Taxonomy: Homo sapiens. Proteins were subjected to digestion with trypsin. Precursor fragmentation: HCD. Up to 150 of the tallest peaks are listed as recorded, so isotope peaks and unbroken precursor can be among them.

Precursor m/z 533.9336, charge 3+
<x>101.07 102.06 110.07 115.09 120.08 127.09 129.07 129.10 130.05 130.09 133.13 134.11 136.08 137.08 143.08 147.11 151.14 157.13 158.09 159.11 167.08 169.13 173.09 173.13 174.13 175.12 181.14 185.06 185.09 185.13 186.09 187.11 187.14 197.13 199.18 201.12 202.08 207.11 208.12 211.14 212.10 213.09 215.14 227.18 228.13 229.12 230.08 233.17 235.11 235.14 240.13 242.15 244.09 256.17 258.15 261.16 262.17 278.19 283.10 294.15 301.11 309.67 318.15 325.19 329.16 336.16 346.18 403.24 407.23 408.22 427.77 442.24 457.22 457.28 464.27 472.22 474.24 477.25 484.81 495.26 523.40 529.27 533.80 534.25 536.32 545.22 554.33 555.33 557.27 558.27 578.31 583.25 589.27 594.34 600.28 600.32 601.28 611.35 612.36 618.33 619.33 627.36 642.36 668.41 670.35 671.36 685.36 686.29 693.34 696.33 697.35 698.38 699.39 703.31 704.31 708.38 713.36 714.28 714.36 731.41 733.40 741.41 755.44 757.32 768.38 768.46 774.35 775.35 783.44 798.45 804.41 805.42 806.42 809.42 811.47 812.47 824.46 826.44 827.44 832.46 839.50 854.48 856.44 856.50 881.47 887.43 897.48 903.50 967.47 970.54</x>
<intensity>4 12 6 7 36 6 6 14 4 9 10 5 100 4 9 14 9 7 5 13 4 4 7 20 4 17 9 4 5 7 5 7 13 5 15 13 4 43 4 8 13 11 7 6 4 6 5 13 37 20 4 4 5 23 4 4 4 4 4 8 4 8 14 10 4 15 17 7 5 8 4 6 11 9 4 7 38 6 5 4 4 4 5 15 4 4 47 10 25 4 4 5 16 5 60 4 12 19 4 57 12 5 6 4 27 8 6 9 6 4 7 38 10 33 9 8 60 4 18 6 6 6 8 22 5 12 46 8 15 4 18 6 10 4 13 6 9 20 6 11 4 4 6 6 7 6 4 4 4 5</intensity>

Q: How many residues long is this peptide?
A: Length: 14 residues.

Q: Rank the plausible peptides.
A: [Carbamyl]-N[Deamidated]GRVEIIANDQGNR
Certainty: 0.99

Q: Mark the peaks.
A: 175.12 (y1), 346.18 (y3), 474.24 (y4), 589.27 (y5), 703.31 (y6), 774.35 (y7), 887.43 (y8), 600.28 (b5), 713.36 (b6), 826.44 (b7), 897.48 (b8), 158.09 (y1-NH3), 329.16 (y3-NH3), 457.22 (y4-NH3), 686.29 (y6-NH3), 757.32 (y7-NH3), 583.25 (b5-NH3), 696.33 (b6-NH3), 809.42 (b7-NH3), 685.36 (a6), 798.45 (a7), 301.11 (AND internal), 442.24 (GRVE internal), 101.07 (Q immonium), 102.06 (E immonium), 601.28 (b5 M+1), 704.31 (y6 M+1), 714.36 (b6 M+1), 775.35 (y7 M+1), 827.44 (b7 M+1)

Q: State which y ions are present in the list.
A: y1, y3, y4, y5, y6, y7 and y8.

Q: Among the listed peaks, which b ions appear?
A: b5, b6, b7 and b8.

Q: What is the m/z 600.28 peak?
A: mz=600.28; ion=b5; description=the first 5 residues (NGRVE), charge 1+

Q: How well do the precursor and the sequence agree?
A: The theoretical value, m/z 533.9326, yields a relative error of +1.8 ppm.